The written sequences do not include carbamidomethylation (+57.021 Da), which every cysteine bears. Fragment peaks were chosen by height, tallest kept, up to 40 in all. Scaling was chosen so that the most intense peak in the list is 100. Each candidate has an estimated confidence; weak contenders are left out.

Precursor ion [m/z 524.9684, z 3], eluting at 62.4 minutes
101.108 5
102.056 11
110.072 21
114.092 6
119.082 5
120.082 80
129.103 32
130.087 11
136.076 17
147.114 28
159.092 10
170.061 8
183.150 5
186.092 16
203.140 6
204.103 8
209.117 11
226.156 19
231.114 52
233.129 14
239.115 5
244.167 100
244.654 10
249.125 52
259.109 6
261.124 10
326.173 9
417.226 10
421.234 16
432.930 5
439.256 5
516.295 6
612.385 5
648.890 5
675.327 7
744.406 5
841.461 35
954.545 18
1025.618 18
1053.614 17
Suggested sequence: EFPYRVPLDLVPK
Chance of being right: 90%
Lower-ranked matches: nothing close
PTMs: none | Backbone bonds with an ion: 3 of 12 | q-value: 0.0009 | Species: Equus caballus | Measured neutral mass: 1571.883 Da | Order not shown by the fragments: E1-F2, P3-V11
Matched peaks:
imm K	101.108
a1	102.056
imm F	120.082
y1-H2O	129.103
y1-NH3	130.087
imm Y	136.076
y1	147.114
y2-H2O	226.156
internal PY-CO	233.129
y2	244.167
a2	249.125
b2-H2O	259.109
internal PY	261.124
internal PLD	326.173
internal PYR	417.226
y11(3+)	432.930
internal PLDL	439.256
internal PYRV	516.295
y11(2+)	648.890
b5-H2O	675.327

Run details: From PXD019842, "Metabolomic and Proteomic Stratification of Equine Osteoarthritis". The analysed material came from Equus caballus. Sample conditions: material: synovial fluid; extract: ProteoMiner depleted. Enzyme: trypsin. Tandem mass spectra were obtained on Q Exactive.